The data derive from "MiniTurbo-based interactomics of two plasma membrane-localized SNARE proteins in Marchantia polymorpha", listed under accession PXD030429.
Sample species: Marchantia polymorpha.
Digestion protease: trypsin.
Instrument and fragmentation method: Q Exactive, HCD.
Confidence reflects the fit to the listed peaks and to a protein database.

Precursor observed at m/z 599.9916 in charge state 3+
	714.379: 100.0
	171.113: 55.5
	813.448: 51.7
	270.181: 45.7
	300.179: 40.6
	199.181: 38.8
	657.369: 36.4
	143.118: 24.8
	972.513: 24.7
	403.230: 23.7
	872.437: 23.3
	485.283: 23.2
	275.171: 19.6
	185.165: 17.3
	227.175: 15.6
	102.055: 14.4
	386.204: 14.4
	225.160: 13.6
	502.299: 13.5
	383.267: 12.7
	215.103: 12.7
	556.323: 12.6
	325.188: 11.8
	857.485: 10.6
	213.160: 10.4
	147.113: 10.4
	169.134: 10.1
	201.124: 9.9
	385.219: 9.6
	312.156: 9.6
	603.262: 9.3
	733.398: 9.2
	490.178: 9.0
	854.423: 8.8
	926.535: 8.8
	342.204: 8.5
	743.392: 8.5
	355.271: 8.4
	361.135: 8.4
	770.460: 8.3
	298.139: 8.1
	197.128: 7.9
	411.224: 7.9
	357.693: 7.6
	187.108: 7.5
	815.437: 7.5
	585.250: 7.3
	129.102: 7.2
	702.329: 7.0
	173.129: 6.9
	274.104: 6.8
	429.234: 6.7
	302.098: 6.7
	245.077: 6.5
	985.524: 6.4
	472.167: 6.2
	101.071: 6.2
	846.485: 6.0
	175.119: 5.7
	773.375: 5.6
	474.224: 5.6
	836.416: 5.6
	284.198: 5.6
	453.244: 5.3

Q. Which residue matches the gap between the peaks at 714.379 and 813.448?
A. The spacing comes out at 99.069. That corresponds to valine (V), residue mass 99.068.

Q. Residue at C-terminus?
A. Lysine (K).

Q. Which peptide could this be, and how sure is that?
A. VAVLSTGDELVDPVQGAK
Confidence in the match: confident, 99%

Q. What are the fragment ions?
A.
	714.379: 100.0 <y7>
	171.113: 55.5 <b2>
	813.448: 51.7 <y8>
	270.181: 45.7 <b3>
	300.179: 40.6 <y6^2>
	199.181: 38.8 <unassigned>
	657.369: 36.4 <unassigned>
	143.118: 24.8 <a2>
	972.513: 24.7 <unassigned>
	403.230: 23.7 <y4>
	872.437: 23.3 <b9>
	485.283: 23.2 <unassigned>
	275.171: 19.6 <y3>
	185.165: 17.3 <internal VL-CO>
	227.175: 15.6 <unassigned>
	102.055: 14.4 <immonium E>
	386.204: 14.4 <y4-NH3>
	225.160: 13.6 <unassigned>
	502.299: 13.5 <y5>
	383.267: 12.7 <b4>
	215.103: 12.7 <internal VD>
	556.323: 12.6 <unassigned>
	325.188: 11.8 <internal PVQ>
	857.485: 10.6 <unassigned>
	213.160: 10.4 <internal VL>
	147.113: 10.4 <y1>
	169.134: 10.1 <internal PV-CO>
	201.124: 9.9 <y2-NH3>
	385.219: 9.6 <y4-H2O>
	312.156: 9.6 <internal VDP>
	603.262: 9.3 <unassigned>
	733.398: 9.2 <unassigned>
	490.178: 9.0 <unassigned>
	854.423: 8.8 <b9-H2O>
	926.535: 8.8 <y9>
	342.204: 8.5 <unassigned>
	743.392: 8.5 <b8>
	355.271: 8.4 <a4>
	361.135: 8.4 <internal STGD>
	770.460: 8.3 <unassigned>
	298.139: 8.1 <unassigned>
	197.128: 7.9 <internal PV>
	411.224: 7.9 <internal VDPV>
	357.693: 7.6 <y7^2>
	187.108: 7.5 <internal VD-CO>
	815.437: 7.5 <unassigned>
	585.250: 7.3 <unassigned>
	129.102: 7.2 <y1-H2O>
	702.329: 7.0 <unassigned>
	173.129: 6.9 <unassigned>
	274.104: 6.8 <internal TGD>
	429.234: 6.7 <unassigned>
	302.098: 6.7 <internal GDE>
	245.077: 6.5 <internal DE>
	985.524: 6.4 <b10>
	472.167: 6.2 <unassigned>
	101.071: 6.2 <immonium Q>
	846.485: 6.0 <unassigned>
	175.119: 5.7 <unassigned>
	773.375: 5.6 <unassigned>
	474.224: 5.6 <unassigned>
	836.416: 5.6 <unassigned>
	284.198: 5.6 <internal AVL>
	453.244: 5.3 <internal PVQGA>
Further peaks fit a co-eluting peptide: LLDSLTAPGGVR (2+, m/z 599.84): y1 at 175.119, b2 at 227.175, b3 at 342.204, b4 at 429.234, y5 at 485.283, y6 at 556.323, y7 at 657.369, y9 at 857.485, y10 at 972.513